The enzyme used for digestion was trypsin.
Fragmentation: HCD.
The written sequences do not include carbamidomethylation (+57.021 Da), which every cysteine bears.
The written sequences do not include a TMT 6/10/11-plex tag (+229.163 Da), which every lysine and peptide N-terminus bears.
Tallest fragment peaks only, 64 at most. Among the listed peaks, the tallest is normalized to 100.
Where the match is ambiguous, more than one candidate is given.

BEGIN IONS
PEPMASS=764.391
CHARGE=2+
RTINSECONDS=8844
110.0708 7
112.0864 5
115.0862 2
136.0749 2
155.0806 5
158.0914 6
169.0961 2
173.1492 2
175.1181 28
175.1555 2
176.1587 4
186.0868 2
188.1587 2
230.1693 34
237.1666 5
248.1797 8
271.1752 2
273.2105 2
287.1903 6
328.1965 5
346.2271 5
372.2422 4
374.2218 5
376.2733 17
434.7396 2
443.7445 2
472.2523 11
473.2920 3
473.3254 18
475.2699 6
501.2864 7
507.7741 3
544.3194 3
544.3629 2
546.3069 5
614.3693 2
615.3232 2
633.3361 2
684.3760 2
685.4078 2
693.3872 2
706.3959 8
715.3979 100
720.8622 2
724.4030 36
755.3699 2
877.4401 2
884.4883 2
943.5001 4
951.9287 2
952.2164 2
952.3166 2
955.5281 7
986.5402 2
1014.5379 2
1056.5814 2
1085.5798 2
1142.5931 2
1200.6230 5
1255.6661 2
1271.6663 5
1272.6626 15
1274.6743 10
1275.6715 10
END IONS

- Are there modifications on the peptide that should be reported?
  The answer is yes: phosphorylation on S7.

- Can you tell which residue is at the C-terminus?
  That is arginine (R).

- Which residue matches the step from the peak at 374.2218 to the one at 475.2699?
  The distance between the peaks is 101.0481, which fits the residue mass of threonine (T), 101.0477.

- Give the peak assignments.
  175.1181 [y1 +R] | 544.3194 [y6] | 287.1903 [b1 +G] | 374.2218 [b2 +S] | 475.2699 [b3 +T] | 546.3069 [b4 +A] | 633.3361 [b5 +S] | 158.0914 [y1-NH3] | 271.1752 [y2-NH3] | 328.1965 [y3-NH3] | 684.3760 [y8-H3PO4] | 884.4883 [y10-H3PO4] | 955.5281 [y11-H3PO4] | 1056.5814 [y12-H3PO4] | 615.3232 [b5-H2O] | 943.5001 [b9-H3PO4] | 1014.5379 [b10-H3PO4] | 1085.5798 [b11-H3PO4] | 1142.5931 [b12-H3PO4] | 1255.6661 [b13-H3PO4] | 346.2271 [a2] | 715.3979 [parent-H3PO4++] | 112.0864 [imm R-NH3] | 230.1693 [whole tag]

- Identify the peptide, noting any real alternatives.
  * GSTASLS(ph)AGAAGLR | fairly confident, 95%

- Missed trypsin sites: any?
  The peptide contains none.